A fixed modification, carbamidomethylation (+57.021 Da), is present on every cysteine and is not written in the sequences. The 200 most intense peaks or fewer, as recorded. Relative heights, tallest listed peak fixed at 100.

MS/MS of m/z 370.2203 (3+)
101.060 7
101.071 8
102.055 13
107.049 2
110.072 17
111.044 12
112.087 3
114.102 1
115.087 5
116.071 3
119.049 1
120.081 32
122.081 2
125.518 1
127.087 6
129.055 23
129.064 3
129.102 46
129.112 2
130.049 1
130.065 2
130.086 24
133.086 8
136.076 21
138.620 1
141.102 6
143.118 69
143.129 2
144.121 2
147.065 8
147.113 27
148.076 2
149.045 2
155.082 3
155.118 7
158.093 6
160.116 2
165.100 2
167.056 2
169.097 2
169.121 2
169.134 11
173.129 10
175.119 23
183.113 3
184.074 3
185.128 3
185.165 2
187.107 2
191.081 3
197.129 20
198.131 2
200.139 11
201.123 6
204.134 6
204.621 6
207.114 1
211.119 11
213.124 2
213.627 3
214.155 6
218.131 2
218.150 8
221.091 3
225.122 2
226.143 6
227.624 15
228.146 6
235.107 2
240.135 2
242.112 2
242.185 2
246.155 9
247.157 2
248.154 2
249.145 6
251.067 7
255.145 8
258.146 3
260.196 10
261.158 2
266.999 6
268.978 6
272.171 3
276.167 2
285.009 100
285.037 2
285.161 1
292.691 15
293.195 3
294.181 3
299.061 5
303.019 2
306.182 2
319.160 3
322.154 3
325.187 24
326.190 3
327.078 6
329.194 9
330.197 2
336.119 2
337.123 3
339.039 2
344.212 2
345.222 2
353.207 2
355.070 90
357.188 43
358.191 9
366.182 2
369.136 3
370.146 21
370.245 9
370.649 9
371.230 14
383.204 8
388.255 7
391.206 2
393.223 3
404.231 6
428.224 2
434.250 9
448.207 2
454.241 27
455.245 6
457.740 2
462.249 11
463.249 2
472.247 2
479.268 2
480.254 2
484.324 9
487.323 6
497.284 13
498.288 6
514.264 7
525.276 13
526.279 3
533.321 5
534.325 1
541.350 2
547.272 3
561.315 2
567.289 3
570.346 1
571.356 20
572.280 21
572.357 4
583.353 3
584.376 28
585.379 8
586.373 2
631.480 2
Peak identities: 147.113 [y1] | 260.196 [y2] | 388.255 [y3] | 487.323 [y4] | 584.376 [y5] | 292.691 [y5(2+)] | 228.146 [b2] | 357.188 [b3] | 454.241 [b4] | 227.624 [b4(2+)] | 525.276 [b5] | 129.102 [y1-H2O] | 130.086 [y1-NH3] | 242.185 [y2-H2O] | 370.245 [y3-H2O] | 211.119 [b2-NH3] | 329.194 [a3] | 497.284 [a5] | 325.187 [internal-PVQ] | 383.204 [internal-REP] | 101.071 [immonium Q] | 102.055 [immonium E] | 112.087 [immonium R-NH3] | 129.112 [immonium R] | 293.195 [y5(2+) iso1] | 326.190 [internal-PVQ iso1] | 330.197 [a3 iso1] | 358.191 [b3 iso1] | 455.245 [b4 iso1] | 498.288 [a5 iso1] | 526.279 [b5 iso1] | 585.379 [y5 iso1]
Proposed peptide: AREPAPVQLK - confident
Formula: C49H85N15O14
Calculated monoisotopic mass: 1107.6400 Da
Mass error: -0.9 ppm
Cleavages seen: 8 of 9
Protein: RRM domain-containing protein (D9Q98_008622, A0A9D4TIB0)
Protein's organism: Chlorella vulgaris

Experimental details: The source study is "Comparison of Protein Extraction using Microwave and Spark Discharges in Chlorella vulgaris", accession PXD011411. Sample origin: Chlorella vulgaris. Sample details: material: whole cells; treatment: spark discharge; extract: pellet; time: directly processed. Protease: trypsin. Acquisition details: instrument Q Exactive, fragmentation HCD.